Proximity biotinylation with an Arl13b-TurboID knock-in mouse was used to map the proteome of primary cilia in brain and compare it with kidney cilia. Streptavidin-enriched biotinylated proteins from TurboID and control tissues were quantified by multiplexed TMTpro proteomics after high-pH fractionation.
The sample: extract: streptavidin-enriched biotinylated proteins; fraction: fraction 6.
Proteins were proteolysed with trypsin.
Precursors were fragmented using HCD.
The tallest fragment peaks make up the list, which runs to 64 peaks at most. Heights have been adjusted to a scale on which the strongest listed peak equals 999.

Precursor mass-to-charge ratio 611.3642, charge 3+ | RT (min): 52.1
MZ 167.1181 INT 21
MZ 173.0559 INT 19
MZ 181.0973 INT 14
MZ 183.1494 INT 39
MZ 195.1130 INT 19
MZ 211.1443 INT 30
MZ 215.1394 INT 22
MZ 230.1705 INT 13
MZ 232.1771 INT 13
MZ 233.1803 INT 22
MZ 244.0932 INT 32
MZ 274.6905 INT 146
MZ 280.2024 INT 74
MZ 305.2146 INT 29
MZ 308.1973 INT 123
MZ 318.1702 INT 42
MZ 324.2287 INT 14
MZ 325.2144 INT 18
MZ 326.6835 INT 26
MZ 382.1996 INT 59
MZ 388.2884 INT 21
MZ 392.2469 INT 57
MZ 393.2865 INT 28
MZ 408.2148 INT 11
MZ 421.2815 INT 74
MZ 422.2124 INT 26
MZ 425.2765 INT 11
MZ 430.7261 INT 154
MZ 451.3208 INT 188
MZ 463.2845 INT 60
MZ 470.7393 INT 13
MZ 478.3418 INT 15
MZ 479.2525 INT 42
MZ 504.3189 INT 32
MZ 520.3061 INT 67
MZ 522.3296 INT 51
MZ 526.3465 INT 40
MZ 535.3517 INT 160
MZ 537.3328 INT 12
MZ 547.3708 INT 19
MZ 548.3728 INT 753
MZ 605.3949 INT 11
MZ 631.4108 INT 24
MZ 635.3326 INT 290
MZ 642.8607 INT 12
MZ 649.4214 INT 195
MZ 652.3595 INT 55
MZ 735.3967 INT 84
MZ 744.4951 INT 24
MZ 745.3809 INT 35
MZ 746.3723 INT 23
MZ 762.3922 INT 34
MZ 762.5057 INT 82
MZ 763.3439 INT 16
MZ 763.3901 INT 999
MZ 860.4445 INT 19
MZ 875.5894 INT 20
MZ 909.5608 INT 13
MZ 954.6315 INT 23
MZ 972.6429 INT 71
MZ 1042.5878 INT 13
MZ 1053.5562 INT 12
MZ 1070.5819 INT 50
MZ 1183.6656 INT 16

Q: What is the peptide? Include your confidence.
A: [TMTpro]-SAGDQPPLLTPK[TMTpro]
How sure: secure
Runners-up: none close

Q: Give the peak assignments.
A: [(167.1181, "PP-CO internal"), (173.0559, "GD internal"), (183.1494, "PL-CO internal"), (195.1130, "PP internal"), (211.1443, "PL internal"), (215.1394, "LT internal"), (244.0932, "DQ internal"), (274.6905, "y2^2"), (305.2146, "tag ion"), (308.1973, "PPL internal"), (324.2287, "PLL internal"), (325.2144, "y3^2"), (392.2469, "b1"), (421.2815, "PPLL internal"), (425.2765, "PLLT internal"), (451.3208, "y1"), (463.2845, "b2"), (520.3061, "b3"), (522.3296, "PPLLT internal"), (526.3465, "y7-H2O^2"), (535.3517, "y7^2"), (548.3728, "y2"), (631.4108, "y3-H2O"), (635.3326, "b4"), (649.4214, "y3"), (735.3967, "a5"), (744.4951, "y4-H2O"), (745.3809, "b5-H2O"), (746.3723, "b5-NH3"), (762.5057, "y4"), (763.3901, "b5"), (860.4445, "b6"), (875.5894, "y5"), (954.6315, "y6-H2O"), (972.6429, "y6"), (1042.5878, "a8"), (1053.5562, "b8-NH3"), (1070.5819, "b8"), (1183.6656, "b9")]

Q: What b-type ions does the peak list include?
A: b1, b2, b3, b4, b5, b6, b8 and b9.

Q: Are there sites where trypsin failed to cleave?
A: The peptide contains none.

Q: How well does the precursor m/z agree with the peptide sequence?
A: Calculated m/z: 611.3640; error: +0.4 ppm.

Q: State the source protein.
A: [F-actin]-monooxygenase MICAL3 (Mical3, Q8CJ19), residues 1392 to 1403.